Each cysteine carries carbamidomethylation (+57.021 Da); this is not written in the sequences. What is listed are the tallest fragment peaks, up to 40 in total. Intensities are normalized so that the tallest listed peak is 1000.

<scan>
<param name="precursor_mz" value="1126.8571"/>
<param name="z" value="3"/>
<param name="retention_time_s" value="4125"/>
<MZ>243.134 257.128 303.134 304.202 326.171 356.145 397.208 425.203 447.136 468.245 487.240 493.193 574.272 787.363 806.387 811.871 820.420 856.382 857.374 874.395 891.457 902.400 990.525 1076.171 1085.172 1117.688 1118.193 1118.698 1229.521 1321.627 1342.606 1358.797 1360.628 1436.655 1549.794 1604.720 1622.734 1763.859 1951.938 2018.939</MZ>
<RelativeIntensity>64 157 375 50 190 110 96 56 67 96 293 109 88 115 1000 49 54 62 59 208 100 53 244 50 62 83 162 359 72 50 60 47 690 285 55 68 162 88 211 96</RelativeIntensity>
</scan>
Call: PPSVSPPSAAVSEDDWPDLAPPTETNFSPEEI
Certainty: probable, 90%
Also possible: n/a
Formula: C150H220N34O55 | Calculated monoisotopic mass: 3377.5463 Da | Intensity explained: 46% | Backbone bonds with an ion: 10 of 31 | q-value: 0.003 | Protein: Flotillin family inner membrane protein sll1021 (sll1021, P72929) | Residues: 642-673 | Order taken from the database: P1-S5, P6-A9, S12-D14, P17-A20, P21-F27, P29-I32
Annotation: 487.240 = y4, 574.272 = y5, 1360.628 = y12, 468.245 = b5, 820.420 = b9, 891.457 = b10, 990.525 = b11, 1321.627 = b14, 1436.655 = b15, 1622.734 = b16, 2018.939 = b20, 243.134 = y2-H2O, 1342.606 = y12-H2O, 1604.720 = b16-H2O, 326.171 = int PDL, 356.145 = int PEE, 397.208 = int PDLA, 425.203 = int PPTE, 447.136 = int SEDD

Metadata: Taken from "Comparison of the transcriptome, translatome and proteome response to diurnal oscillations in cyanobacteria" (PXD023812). Sample species: Synechocystis sp. PCC 6803 substr. GT-I. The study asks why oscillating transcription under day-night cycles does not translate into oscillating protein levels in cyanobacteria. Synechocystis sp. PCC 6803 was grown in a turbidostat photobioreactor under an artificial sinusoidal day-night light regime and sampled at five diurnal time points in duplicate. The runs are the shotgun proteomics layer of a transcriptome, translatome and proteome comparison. Sample details: strain: PCC 6803 substrain GT-I; material: cells; medium: BG-11; setting: turbidostat photobioreactor, artificial day-night light regime, 7% CO2. Proteolysis was carried out with trypsin. Instrument: Q Exactive HF; fragmentation: HCD.